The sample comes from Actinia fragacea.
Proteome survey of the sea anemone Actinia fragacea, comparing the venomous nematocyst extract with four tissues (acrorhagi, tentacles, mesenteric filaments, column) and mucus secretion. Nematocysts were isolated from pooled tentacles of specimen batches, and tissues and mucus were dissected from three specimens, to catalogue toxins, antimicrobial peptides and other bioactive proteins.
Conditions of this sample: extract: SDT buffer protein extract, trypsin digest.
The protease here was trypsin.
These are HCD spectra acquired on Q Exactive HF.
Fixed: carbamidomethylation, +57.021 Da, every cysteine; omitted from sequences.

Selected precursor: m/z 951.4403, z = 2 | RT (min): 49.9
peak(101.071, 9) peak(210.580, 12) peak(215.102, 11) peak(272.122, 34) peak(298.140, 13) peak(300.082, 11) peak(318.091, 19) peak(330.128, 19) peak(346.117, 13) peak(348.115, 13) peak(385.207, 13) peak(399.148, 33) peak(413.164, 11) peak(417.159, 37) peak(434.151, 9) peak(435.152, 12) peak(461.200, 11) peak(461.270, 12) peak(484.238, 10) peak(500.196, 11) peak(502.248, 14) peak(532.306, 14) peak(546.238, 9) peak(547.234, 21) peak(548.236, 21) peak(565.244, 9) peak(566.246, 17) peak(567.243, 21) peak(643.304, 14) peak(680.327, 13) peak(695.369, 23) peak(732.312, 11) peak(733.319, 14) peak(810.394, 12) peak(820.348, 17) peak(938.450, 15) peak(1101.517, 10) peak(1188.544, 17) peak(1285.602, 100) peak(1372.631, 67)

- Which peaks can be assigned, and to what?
  461.27 y4
532.31 y5
695.37 y6
810.39 y7
938.45 y8
1101.52 y9
1188.54 y10
1285.60 y11
643.30 y11++
1372.63 y12
215.10 b2
330.13 b3
417.16 b4
399.15 b4-H2O
272.12 int(SPS)
300.08 int(DDS-H2O)
318.09 int(DDS)
385.21 int(SISP)
101.07 Q immonium

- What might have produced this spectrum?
  VDDSISPSYQDYANSLK
Probability: 99%

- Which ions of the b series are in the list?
  b2, b3 and b4.